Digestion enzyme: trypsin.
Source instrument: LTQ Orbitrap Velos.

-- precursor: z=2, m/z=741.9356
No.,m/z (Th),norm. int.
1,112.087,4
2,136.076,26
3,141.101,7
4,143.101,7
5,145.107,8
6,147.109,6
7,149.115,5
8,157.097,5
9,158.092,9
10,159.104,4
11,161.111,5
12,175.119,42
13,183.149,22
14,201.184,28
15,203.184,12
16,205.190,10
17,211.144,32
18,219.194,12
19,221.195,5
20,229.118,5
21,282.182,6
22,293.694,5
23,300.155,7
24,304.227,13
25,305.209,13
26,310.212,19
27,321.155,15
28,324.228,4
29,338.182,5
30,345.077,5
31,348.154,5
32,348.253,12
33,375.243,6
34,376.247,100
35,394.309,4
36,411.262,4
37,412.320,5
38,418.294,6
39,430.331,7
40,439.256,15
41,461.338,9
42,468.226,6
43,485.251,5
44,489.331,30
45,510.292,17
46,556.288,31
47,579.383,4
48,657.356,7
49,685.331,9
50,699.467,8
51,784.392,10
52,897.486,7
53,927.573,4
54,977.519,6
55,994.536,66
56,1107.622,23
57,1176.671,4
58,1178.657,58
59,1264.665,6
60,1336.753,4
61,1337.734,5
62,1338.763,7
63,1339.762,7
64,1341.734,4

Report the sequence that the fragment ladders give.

The precursor at m/z 741.9356, charge 2+, has a neutral mass of 1481.857 Da.

y fragments, read from the C-terminus, starting with one water and one proton (19.018):
y1 175.119: +156.101 = R
y2 338.182: +163.063 = Y
y3 485.251: +147.069 = F
y4 556.288: +71.037 = A
y5 685.331: +129.043 = E
y6 784.392: +99.061 = V
y7 897.486: +113.094 = L/I
y8 994.536: +97.050 = P
y9 1107.622: +113.086 = L/I
From the end of the y ladder to the whole peptide (MH+): 375.24 = A with the terminal +304.21

In the b series, reading runs from the N-terminus and begins at a proton (1.007):
b1 376.247: +375.240 = A with the terminal +304.21
b2 489.331: +113.084 = L/I
b4 699.467: +210.136 = a mass that would fit L/I + P
b6 927.573: +228.106 = a mass that would fit D + L/I, or E + V, or M + P

The sequence assigned to this spectrum is (+304.21)-ALPLVEAFYR, and its computed mass is 1481.855 Da. Telling L from I takes more than these masses.

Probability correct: 0.99
Peak assignments: {"376.25": "b1", "994.54": "y8", "175.12": "y1", "211.14": "internal LP", "556.29": "y4", "489.33": "b2", "136.08": "immonium Y", "1107.62": "y9", "183.15": "internal LP-28", "310.21": "internal PLV", "510.29": "internal PLVEA", "439.26": "internal PLVE", "321.16": "y2-17", "348.25": "a1", "784.39": "y6", "685.33": "y5", "158.09": "y1-17", "461.34": "a2", "699.47": "b4", "300.16": "internal VEA", "657.36": "internal PLVEAF", "897.49": "y7", "977.52": "y8-17", "468.23": "y3-17", "485.25": "y3", "229.12": "internal VE", "348.15": "internal EAF", "338.18": "y2", "112.09": "immonium R-17", "324.23": "internal LPL", "927.57": "b6"}